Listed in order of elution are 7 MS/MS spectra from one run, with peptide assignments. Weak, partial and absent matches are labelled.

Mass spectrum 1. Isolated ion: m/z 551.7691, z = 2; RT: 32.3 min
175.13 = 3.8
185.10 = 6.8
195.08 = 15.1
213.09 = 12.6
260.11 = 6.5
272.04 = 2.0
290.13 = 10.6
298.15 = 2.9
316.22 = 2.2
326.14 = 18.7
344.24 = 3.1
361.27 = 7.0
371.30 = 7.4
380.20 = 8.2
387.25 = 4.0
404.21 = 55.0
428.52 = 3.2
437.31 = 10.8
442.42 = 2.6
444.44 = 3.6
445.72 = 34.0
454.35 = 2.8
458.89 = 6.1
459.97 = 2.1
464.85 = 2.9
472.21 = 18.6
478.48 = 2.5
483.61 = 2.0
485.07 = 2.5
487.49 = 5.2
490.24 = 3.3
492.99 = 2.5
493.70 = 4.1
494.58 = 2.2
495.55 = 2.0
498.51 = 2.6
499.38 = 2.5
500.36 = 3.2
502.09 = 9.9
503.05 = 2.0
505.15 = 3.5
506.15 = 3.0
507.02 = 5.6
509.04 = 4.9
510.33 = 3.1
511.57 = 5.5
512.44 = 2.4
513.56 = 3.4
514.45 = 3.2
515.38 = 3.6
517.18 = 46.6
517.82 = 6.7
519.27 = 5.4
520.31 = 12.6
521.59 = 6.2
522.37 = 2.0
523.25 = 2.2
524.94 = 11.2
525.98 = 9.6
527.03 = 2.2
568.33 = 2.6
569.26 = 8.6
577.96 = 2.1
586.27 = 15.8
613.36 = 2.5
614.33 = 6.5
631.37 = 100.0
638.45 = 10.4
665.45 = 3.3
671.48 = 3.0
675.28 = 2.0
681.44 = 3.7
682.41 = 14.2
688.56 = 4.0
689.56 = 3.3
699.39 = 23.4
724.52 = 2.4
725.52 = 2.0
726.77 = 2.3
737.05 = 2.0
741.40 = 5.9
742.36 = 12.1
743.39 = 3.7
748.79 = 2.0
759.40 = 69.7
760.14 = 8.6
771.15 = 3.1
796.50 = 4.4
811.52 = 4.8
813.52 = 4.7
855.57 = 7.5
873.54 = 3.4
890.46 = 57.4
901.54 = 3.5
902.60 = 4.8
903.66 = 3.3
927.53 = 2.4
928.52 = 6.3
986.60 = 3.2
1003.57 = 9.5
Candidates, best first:
1. (+27.99)-LAMQNLNDR | good, 85%
Marked peaks:
| m/z | ion |
|---|---|
| 175.13 | y_1 |
| 290.13 | y_2 |
| 404.21 | y_3 |
| 517.18 | y_4 |
| 631.37 | y_5 |
| 759.40 | y_6 |
| 380.20 | y_6^2 |
| 890.46 | y_7 |
| 445.72 | y_7^2 |
| 213.09 | b_2 |
| 344.24 | b_3 |
| 472.21 | b_4 |
| 586.27 | b_5 |
| 699.39 | b_6 |
| 928.52 | b_8 |
| 613.36 | y_5-18 |
| 614.33 | y_5-17 |
| 741.40 | y_6-18 |
| 742.36 | y_6-17 |
| 195.08 | b_2-18 |
| 326.14 | b_3-18 |
| 568.33 | b_5-18 |
| 569.26 | b_5-17 |
| 681.44 | b_6-18 |
| 682.41 | b_6-17 |
| 185.10 | a_2 |
| 743.39 | y_6-17+i |

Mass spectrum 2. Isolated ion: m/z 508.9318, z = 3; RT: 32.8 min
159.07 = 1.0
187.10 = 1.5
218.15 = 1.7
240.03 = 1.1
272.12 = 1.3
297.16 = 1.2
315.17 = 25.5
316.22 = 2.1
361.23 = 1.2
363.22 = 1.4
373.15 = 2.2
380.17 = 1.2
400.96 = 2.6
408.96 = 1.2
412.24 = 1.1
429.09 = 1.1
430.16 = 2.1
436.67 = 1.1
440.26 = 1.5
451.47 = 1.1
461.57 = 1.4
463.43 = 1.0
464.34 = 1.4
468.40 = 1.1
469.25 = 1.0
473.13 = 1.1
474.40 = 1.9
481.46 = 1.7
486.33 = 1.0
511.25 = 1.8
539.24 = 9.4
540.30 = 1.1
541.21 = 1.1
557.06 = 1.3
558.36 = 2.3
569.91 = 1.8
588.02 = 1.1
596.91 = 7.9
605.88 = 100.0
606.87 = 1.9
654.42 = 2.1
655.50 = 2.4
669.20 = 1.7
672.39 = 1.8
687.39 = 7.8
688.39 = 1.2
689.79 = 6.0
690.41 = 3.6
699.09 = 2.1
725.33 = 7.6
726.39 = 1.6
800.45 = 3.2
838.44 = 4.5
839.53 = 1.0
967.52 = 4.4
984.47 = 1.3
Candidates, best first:
1. RGD(-18.01)EVWIEKDPAK | tentative, 50%
2. RGDE(-18.01)VWIEKDPAK | tentative, 40%
Marked peaks (best match):
| m/z | ion |
|---|---|
| 315.17 | y_3 |
| 430.16 | y_4 |
| 558.36 | y_5 |
| 687.39 | y_6 |
| 800.45 | y_7 |
| 400.96 | y_7^2 |
| 539.24 | b_5 |
| 725.33 | b_6 |
| 838.44 | b_7 |
| 967.52 | b_8 |
| 605.88 | b_10^2 |
| 654.42 | b_11^2 |
| 689.79 | b_12^2 |
| 596.91 | b_10-18^2 |
| 540.30 | b_5+i |
| 688.39 | y_6+i |
| 726.39 | b_6+i |
| 839.53 | b_7+i |

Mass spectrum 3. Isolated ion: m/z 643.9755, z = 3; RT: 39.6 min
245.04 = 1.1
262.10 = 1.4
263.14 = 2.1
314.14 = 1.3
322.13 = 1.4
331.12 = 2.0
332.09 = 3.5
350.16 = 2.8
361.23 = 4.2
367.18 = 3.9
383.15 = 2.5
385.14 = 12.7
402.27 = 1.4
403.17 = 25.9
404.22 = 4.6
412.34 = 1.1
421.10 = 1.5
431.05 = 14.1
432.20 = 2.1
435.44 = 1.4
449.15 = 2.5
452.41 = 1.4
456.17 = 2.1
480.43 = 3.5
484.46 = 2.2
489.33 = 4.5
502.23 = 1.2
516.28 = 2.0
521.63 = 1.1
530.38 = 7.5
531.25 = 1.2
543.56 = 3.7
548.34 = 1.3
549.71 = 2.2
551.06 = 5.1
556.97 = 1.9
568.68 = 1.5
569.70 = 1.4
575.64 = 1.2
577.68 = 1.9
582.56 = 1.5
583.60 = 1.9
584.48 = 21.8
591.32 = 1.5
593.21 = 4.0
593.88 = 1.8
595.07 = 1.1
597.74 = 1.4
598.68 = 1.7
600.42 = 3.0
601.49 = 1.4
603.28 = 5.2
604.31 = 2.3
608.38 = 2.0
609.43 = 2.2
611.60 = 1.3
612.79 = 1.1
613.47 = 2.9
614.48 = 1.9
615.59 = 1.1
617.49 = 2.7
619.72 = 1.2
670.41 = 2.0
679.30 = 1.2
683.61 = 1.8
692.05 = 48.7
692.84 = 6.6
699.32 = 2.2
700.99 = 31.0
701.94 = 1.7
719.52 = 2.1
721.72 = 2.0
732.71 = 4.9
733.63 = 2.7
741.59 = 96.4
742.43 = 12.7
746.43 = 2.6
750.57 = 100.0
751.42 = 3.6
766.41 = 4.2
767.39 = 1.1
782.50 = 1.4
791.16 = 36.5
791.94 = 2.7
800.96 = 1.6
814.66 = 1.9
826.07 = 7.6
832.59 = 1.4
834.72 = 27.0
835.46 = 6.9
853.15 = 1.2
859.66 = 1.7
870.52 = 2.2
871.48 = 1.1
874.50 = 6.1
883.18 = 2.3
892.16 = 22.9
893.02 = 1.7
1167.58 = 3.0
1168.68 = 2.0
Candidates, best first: none found

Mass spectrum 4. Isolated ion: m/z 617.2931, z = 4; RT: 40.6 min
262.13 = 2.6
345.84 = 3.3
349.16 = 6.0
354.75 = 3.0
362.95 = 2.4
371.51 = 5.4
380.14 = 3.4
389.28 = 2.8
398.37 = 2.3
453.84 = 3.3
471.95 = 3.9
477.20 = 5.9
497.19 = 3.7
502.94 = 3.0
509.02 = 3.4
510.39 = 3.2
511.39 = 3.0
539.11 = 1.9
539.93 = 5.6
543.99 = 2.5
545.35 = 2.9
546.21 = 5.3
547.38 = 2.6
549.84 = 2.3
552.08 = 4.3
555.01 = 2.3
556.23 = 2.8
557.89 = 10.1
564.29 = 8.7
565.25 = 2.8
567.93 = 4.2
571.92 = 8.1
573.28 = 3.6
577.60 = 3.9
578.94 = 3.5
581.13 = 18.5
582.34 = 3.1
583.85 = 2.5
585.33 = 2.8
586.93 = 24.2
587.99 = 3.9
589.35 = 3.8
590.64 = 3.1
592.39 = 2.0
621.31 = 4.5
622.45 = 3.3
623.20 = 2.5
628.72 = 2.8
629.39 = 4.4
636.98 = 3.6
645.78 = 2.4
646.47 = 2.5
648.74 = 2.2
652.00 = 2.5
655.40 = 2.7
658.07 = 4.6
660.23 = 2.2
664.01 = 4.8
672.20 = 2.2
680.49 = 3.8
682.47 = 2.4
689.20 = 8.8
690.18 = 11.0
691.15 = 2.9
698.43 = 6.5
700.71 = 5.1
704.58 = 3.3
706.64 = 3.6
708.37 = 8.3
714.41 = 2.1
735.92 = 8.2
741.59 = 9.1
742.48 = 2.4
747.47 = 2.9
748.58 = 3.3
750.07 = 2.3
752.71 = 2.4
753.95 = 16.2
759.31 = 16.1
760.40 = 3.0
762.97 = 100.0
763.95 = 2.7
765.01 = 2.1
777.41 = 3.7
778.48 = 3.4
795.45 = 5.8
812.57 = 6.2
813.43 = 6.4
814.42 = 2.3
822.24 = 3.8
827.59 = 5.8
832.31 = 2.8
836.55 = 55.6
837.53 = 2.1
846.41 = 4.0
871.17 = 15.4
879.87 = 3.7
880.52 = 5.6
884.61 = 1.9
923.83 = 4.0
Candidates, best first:
1. RLLEGEDAHLSSSQ(+0.98)FSSGSQSSR | fair, 80%
Marked peaks:
| m/z | ion |
|---|---|
| 262.13 | y_2 |
| 349.16 | y_3 |
| 564.29 | y_5 |
| 621.31 | y_6 |
| 708.37 | y_7 |
| 813.43 | b_7 |
| 884.61 | b_8 |
| 762.97 | b_14^2 |
| 836.55 | b_15^2 |
| 586.93 | b_16^3 |
| 735.92 | b_21^3 |
| 753.95 | b_14-18^2 |
| 871.17 | b_16-18^2 |
| 565.25 | y_5+i |
| 814.42 | b_7+i |

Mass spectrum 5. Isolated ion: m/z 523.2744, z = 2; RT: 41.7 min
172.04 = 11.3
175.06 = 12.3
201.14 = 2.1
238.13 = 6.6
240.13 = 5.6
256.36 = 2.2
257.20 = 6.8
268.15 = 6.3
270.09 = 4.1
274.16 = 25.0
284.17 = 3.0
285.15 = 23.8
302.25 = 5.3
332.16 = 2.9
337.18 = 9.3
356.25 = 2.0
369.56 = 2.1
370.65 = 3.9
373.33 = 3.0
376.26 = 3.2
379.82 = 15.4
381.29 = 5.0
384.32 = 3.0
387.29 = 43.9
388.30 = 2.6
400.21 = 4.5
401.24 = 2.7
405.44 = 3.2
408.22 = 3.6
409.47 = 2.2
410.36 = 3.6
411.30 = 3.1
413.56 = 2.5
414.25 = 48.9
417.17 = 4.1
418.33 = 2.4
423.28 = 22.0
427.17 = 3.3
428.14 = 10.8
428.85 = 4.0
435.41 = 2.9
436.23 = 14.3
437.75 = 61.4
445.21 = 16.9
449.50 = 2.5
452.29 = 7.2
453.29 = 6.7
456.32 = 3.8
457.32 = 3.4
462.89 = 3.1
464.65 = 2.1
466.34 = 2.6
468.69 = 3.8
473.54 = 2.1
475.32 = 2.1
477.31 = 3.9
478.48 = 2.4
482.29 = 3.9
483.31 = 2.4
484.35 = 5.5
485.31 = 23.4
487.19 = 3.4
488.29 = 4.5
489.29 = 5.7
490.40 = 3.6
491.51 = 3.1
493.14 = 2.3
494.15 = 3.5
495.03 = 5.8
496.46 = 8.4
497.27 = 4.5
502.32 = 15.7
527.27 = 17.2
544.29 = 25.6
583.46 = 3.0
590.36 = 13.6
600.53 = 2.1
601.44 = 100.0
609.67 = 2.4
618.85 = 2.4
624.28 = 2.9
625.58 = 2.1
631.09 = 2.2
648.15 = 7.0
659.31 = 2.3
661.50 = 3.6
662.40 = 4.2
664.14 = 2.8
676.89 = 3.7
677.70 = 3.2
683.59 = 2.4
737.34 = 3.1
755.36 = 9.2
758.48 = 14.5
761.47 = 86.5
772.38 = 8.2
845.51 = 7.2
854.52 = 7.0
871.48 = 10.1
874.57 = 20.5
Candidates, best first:
1. GNLC(+57.02)VN(+0.98)LVR | tentative, 50%
2. GNLC(+57.02)VN(+0.98)IVR | tentative, 50%
Marked peaks (best match):
| m/z | ion |
|---|---|
| 175.06 | y_1 |
| 274.16 | y_2 |
| 387.29 | y_3 |
| 502.32 | y_4 |
| 601.44 | y_5 |
| 761.47 | y_6 |
| 874.57 | y_7 |
| 437.75 | y_7^2 |
| 172.04 | b_2 |
| 285.15 | b_3 |
| 445.21 | b_4 |
| 544.29 | b_5 |
| 659.31 | b_6 |
| 772.38 | b_7 |
| 871.48 | b_8 |
| 485.31 | y_4-17 |
| 268.15 | b_3-17 |
| 427.17 | b_4-18 |
| 428.14 | b_4-17 |
| 527.27 | b_5-17 |
| 755.36 | b_7-17 |
| 388.30 | y_3+i |

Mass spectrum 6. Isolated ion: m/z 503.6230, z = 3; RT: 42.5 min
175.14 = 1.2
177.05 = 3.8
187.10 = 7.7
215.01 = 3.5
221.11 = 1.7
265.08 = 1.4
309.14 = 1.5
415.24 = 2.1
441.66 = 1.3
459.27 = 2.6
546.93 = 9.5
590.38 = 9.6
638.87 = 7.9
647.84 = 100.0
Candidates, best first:
1. TIN(+0.98)SPLRPNQVIR | good, 85%
Marked peaks:
| m/z | ion |
|---|---|
| 175.14 | y_1 |
| 546.93 | y_9^2 |
| 590.38 | y_10^2 |
| 647.84 | y_11^2 |
| 215.01 | b_2 |
| 638.87 | y_11-18^2 |
| 187.10 | a_2 |

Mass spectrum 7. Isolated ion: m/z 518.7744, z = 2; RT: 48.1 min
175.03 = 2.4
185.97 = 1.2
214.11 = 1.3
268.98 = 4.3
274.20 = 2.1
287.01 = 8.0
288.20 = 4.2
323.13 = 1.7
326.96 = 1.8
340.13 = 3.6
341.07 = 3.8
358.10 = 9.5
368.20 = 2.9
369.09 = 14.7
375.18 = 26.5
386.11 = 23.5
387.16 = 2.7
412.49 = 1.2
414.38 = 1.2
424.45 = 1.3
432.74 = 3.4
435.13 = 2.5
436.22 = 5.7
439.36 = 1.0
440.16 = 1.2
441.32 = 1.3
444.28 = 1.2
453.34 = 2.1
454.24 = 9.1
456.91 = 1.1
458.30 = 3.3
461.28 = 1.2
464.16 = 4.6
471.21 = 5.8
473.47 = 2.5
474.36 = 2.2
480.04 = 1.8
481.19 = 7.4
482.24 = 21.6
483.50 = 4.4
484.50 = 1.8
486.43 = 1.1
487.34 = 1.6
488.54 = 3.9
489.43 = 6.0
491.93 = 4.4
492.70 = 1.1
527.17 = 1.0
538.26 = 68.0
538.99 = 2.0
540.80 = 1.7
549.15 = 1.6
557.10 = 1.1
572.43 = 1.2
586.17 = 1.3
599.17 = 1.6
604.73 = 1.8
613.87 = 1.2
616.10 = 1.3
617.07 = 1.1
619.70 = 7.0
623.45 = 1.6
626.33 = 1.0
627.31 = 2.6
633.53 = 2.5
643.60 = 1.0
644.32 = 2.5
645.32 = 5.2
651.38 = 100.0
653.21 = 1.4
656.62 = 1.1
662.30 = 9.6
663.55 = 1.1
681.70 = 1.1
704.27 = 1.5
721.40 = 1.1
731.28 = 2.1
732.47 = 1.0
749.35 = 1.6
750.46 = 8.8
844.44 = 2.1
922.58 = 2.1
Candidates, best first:
1. N(+0.98)GNVLYSIR | firm, 98%
Marked peaks:
| m/z | ion |
|---|---|
| 175.03 | y_1 |
| 288.20 | y_2 |
| 375.18 | y_3 |
| 538.26 | y_4 |
| 651.38 | y_5 |
| 750.46 | y_6 |
| 432.74 | y_7^2 |
| 287.01 | b_3 |
| 386.11 | b_4 |
| 662.30 | b_6 |
| 268.98 | b_3-18 |
| 368.20 | b_4-18 |
| 369.09 | b_4-17 |
| 481.19 | b_5-18 |
| 482.24 | b_5-17 |
| 644.32 | b_6-18 |
| 645.32 | b_6-17 |
| 731.28 | b_7-18 |
| 844.44 | b_8-18 |
| 471.21 | a_5 |
| 358.10 | a_4 or y_3-17 |
| 387.16 | b_4+i |

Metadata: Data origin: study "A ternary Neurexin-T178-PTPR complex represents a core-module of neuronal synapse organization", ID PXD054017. Organisms in this study: Mus musculus and Rattus norvegicus. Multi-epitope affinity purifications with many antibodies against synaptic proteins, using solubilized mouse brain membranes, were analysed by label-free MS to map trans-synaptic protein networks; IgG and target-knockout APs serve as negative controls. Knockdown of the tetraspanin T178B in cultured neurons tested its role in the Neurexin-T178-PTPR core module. Experimental condition: material: brain membrane fraction; genotype: HA-NLGN1 knock-in; treatment: affinity purification with anti-HA-NLGN1; method: Orbitrap Elite, CID top10. Digestion was done with trypsin. Fragments were measured at unit resolution, so match them within 0.5 m/z.